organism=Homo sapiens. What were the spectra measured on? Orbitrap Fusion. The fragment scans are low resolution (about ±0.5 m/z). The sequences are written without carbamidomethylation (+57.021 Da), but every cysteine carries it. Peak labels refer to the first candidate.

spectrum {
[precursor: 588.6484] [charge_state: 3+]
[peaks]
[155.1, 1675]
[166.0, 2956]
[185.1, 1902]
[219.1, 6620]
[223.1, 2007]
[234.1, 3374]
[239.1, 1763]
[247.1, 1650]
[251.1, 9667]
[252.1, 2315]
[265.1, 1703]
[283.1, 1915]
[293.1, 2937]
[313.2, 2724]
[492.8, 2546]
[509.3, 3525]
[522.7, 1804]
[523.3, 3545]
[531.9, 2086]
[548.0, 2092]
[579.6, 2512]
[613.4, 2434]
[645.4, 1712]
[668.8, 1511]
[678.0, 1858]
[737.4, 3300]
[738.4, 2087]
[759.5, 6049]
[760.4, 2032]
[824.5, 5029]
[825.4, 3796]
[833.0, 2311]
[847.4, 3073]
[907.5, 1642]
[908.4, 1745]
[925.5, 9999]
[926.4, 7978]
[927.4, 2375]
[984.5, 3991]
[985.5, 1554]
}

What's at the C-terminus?
Lysine, written K.

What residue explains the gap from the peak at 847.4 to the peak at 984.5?
Peak-to-peak difference 137.1; matches histidine (H), residue mass 137.1.

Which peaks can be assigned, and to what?
155.1 -> y1 +K(+8) | 313.2 -> y3 +GT | 509.3 -> y5 +PV | 645.4 -> y6 +K(+8) | 847.4 -> y8 +SD | 984.5 -> y9 +H | 492.8 -> y9++ | 613.4 -> y11++ +LQ | 678.0 -> y12++ +E | 759.5 -> y13++ +Y | 833.0 -> y14++ +F | 247.1 -> b2 +VF | 239.1 -> y2-NH3 | 219.1 -> a2 | 985.5 -> y9 M+1

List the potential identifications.
VFYELQHSDK(+8)PVGTK(+8)
Est. probability: 99%

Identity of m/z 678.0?
m/z 678.0 is labelled y12++, which refers to the last 12 residues (ELQHSDKPVGTK), charge 2+.